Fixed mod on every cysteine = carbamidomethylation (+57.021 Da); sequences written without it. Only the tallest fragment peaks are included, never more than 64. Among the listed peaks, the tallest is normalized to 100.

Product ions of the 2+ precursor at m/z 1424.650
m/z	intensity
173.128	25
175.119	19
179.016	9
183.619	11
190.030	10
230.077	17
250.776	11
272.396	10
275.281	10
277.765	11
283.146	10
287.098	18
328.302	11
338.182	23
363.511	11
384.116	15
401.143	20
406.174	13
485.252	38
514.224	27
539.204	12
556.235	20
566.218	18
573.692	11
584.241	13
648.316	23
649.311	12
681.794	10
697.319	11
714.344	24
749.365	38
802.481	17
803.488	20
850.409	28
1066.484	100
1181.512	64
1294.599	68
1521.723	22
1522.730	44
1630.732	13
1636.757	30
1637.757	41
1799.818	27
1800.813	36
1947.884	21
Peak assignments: y1 175.119, y2 338.182, y3 485.252, y4 648.316, y5 749.365, y6 850.409, y8 1066.484, y9 1181.512, y10 1294.599, y12 1521.723, y13 1636.757, y14 1799.818, b7 714.344, b7-NH3 697.319, a2 173.128, int. ND 230.077, int. NDG 287.098, int. NDGN 401.143, y13 13C 1637.757, y14 13C 1800.813
Proposed peptides:
  SINDGNLTSFYDNLLDSETTYFYR | secure
Chemical formula: C127H182N30O45
Calculated monoisotopic mass: 2847.2875 Da
Intensity explained: 64%
Bonds covered: 13 of 23
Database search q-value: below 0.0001
Residues the ladder does not order: S1-L7, T8-F10, N13-L14, S17-E18

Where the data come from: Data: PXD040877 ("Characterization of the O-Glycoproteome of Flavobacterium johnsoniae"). Sample: Flavobacterium johnsoniae UW101. Sample conditions: strain: UW101; extract: SDS-PAGE gel bands, trypsin digest. Protease for the digest: trypsin. The instrument in this experiment was Orbitrap Fusion Lumos.